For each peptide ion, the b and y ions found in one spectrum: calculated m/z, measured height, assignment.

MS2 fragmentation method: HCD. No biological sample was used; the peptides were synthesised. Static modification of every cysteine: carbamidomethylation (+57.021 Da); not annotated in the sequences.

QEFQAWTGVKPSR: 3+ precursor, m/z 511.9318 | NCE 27
244.153 ... 2 = y_4 2+
258.108 ... 9 = b_2
322.198 ... 9 = y_6 2+
359.204 ... 16 = y_3
372.722 ... 23 = y_7 2+
405.177 ... 9 = b_3
465.761 ... 41 = y_8 2+
487.299 ... 9 = y_4
501.280 ... 100 = y_9 2+
565.309 ... 32 = y_10 2+
638.844 ... 36 = y_11 2+
643.389 ... 11 = y_6
703.365 ... 5 = y_12 2+
744.436 ... 9 = y_7
1001.553 ... 2 = y_9

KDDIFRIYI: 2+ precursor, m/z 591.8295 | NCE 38
132.102 ... 7 = y_1
244.129 ... 15 = b_2
295.165 ... 14 = y_2
359.156 ... 16 = b_3
388.208 ... 15 = b_6 2+
408.249 ... 1 = y_3
444.751 ... 2 = b_7 2+
472.240 ... 3 = b_4
526.282 ... 4 = b_8 2+
564.350 ... 13 = y_4
619.309 ... 4 = b_5
711.419 ... 58 = y_5
775.410 ... 10 = b_6
824.503 ... 60 = y_6
888.494 ... 3 = b_7
939.530 ... 66 = y_7
1051.557 ... 2 = b_8
1054.557 ... 100 = y_8

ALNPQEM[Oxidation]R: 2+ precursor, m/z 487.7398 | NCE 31
175.119 ... 6 = y_1
185.128 ... 50 = b_2
290.131 ... 2 = y_4 2+
299.171 ... 11 = b_3
322.154 ... 8 = y_2
338.658 ... 66 = y_5 2+
395.679 ... 13 = y_6 2+
451.197 ... 9 = y_3
579.255 ... 9 = y_4
676.308 ... 100 = y_5
790.351 ... 32 = y_6

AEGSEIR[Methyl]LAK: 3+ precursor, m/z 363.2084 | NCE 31
147.113 ... 81 = y_1
201.087 ... 48 = b_2
218.150 ... 29 = y_2
307.721 ... 31 = y_5 2+
331.234 ... 15 = y_3
372.242 ... 25 = y_6 2+
415.758 ... 47 = y_7 2+
444.269 ... 84 = y_8 2+
501.351 ... 54 = y_4
508.790 ... 3 = y_9 2+
614.435 ... 100 = y_5
743.477 ... 81 = y_6
830.509 ... 20 = y_7
870.468 ... 12 = b_8
887.531 ... 17 = y_8

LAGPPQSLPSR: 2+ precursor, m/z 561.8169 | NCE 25
175.119 ... 1 = y_1
185.128 ... 11 = b_2
242.150 ... 6 = b_3
262.151 ... 1 = y_2
339.203 ... 3 = b_4
359.204 ... 33 = y_3
392.719 ... 8 = y_7 2+
441.246 ... 90 = y_8 2+
469.756 ... 100 = y_9 2+
472.288 ... 6 = y_4
505.275 ... 15 = y_10 2+
559.320 ... 11 = y_5
564.314 ... 3 = b_6
651.346 ... 3 = b_7
687.378 ... 4 = y_6
764.430 ... 11 = b_8
784.431 ... 37 = y_7
881.484 ... 6 = y_8
938.505 ... 20 = y_9
1009.543 ... 4 = y_10

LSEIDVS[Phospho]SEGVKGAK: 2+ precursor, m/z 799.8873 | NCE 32
147.113 ... 30 = y_1
201.123 ... 44 = b_2
218.150 ... 12 = y_2
275.171 ... 45 = y_3
330.166 ... 100 = b_3
403.266 ... 59 = y_4
443.250 ... 17 = b_4
558.277 ... 31 = b_5
559.356 ... 42 = y_6
688.399 ... 17 = y_7
743.345 ... 12 = y_14 2+
775.431 ... 37 = y_8
942.429 ... 69 = y_9
1156.525 ... 43 = y_11

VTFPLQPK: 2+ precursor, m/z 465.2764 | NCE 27
201.123 ... 31 = b_2
244.166 ... 12 = y_2
291.684 ... 25 = y_5 2+
365.218 ... 34 = y_6 2+
372.224 ... 4 = y_3
485.308 ... 8 = y_4
582.361 ... 100 = y_5
729.429 ... 68 = y_6
830.477 ... 22 = y_7

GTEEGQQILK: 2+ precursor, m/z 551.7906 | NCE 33
147.113 ... 47 = y_1
159.076 ... 28 = b_2
260.197 ... 42 = y_2
288.119 ... 9 = b_3
373.281 ... 21 = y_3
417.162 ... 3 = b_4
501.340 ... 24 = y_4
523.280 ... 2 = y_9 2+
629.398 ... 10 = y_5
686.420 ... 100 = y_6
815.462 ... 75 = y_7
944.505 ... 51 = y_8

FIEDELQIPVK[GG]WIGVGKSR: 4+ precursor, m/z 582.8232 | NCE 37
175.119 ... 7 = y_1
224.137 ... 3 = y_4 2+
261.160 ... 16 = b_2
262.151 ... 7 = y_2
273.672 ... 1 = y_5 2+
302.182 ... 3 = y_6 2+
390.202 ... 6 = b_3
390.246 ... 4 = y_3
447.267 ... 36 = y_4
447.598 ... 11 = y_11 3+
505.229 ... 10 = b_4
546.336 ... 13 = y_5
572.833 ... 26 = y_9 2+
603.357 ... 92 = y_6
622.367 ... 10 = y_10 2+
634.272 ... 24 = b_5
670.893 ... 100 = y_11 2+
716.441 ... 45 = y_7
727.436 ... 14 = y_12 2+
747.356 ... 10 = b_6
875.415 ... 4 = b_7
902.521 ... 70 = y_8
1144.659 ... 30 = y_9
1243.727 ... 6 = y_10
1340.780 ... 17 = y_11